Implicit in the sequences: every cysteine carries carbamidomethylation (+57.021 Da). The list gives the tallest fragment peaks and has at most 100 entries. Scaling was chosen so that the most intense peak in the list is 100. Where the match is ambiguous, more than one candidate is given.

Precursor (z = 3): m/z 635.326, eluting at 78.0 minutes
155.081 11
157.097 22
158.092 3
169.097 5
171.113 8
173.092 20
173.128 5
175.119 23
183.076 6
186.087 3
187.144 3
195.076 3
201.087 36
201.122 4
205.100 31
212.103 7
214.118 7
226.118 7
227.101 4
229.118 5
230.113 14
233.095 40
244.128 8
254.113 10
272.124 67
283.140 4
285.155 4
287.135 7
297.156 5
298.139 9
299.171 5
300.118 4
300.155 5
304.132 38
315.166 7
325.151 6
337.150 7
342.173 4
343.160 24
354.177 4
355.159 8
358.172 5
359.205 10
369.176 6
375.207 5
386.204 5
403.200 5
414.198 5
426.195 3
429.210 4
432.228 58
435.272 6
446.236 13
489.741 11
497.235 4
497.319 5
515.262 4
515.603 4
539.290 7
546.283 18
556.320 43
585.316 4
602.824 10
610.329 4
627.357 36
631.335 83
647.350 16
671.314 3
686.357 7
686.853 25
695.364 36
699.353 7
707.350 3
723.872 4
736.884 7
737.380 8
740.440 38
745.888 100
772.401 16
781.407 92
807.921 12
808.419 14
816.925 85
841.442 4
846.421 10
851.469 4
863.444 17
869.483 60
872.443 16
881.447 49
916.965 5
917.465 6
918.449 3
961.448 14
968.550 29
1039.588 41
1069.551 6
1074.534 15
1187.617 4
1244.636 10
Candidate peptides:
  AAEAATQGILDFNRSPSR (confidence 0.99)
PTMs: none | Molecular formula: C80H130N26O28 | Monoisotopic mass: 1902.9548 Da | Explained intensity: 66% | Bond coverage: 14 of 17 | From protein: Isocitrate dehydrogenase [NADP] (icd, Q5LKR6) | Protein positions: 631-648
Ions assigned:
mz,ion
155.081,internal-AT-H2O
158.092,y1-NH3
171.113,internal-GI
173.092,internal-AT
175.119,y1
183.076,internal-AE-H2O
186.087,internal-QG
201.087,internal-AE
201.122,internal-LD-CO
212.103,internal-TQ-H2O
229.118,internal-LD
230.113,internal-TQ
244.128,a3
254.113,b3-H2O
272.124,b3
287.135,internal-TQG
299.171,internal-QGI
315.166,a4
325.151,b4-H2O
342.173,y3-NH3
343.160,b4
358.172,internal-ATQG
359.205,y3
386.204,a5
414.198,b5
429.210,y4-NH3
432.228,y7++
446.236,y4
489.741,y8++
497.235,b6-H2O
546.283,y9++
602.824,y10++
631.335,y11++
686.357,y12-H2O++
686.853,y12-NH3++
695.364,y12++
699.353,y6-NH3
736.884,y13-H2O++
737.380,y13-NH3++
745.888,y13++
772.401,y14-H2O++
781.407,y14++
807.921,y15-H2O++
808.419,y15-NH3++
816.925,y15++
846.421,y7-NH3
863.444,y7
872.443,y16-H2O++
881.447,y16++
916.965,y17++
917.465,y17++ M+1
961.448,y8-NH3
1074.534,y9-NH3
1187.617,y10-NH3
1244.636,y11-NH3

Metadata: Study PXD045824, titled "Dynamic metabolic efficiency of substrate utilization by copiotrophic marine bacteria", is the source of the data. Species in the dataset: Alteromonas macleodii and Ruegeria pomeroyi DSS-3. Recorded for this sample: strain: DSS-3; material: cells; medium: glucose + acetate. Protein digestion was performed with trypsin. Spectra from Orbitrap Fusion.